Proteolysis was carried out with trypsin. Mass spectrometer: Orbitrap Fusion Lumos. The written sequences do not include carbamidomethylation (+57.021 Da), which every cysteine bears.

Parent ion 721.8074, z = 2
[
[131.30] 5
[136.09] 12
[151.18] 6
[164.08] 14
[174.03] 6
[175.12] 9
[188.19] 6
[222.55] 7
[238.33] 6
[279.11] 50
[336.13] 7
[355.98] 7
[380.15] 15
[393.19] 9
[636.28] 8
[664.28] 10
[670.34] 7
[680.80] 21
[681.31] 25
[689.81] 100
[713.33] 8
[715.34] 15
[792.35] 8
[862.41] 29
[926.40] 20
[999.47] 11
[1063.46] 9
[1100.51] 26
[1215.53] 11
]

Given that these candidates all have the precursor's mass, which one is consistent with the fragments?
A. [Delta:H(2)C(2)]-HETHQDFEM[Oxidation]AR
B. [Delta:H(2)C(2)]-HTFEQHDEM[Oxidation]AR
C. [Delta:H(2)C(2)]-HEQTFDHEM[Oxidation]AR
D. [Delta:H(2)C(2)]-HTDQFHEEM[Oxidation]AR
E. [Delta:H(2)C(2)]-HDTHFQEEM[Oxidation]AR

E, sequence [Delta:H(2)C(2)]-HDTHFQEEM[Oxidation]AR. b and y ions matched: 3 for A, 3 for B, 3 for C, 6 for D and 9 for E.

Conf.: 0.85
Interpreted peaks:
689.81,precursor-CH4SO++
279.11,b2
862.41,y7-CH4SO
1100.51,y9-CH4SO
926.40,y7
715.34,y6-CH4SO
380.15,b3
164.08,b1
136.09,a1
999.47,y8-CH4SO
664.28,b5
175.12,y1
1063.46,y8
393.19,y3
636.28,a5
792.35,b6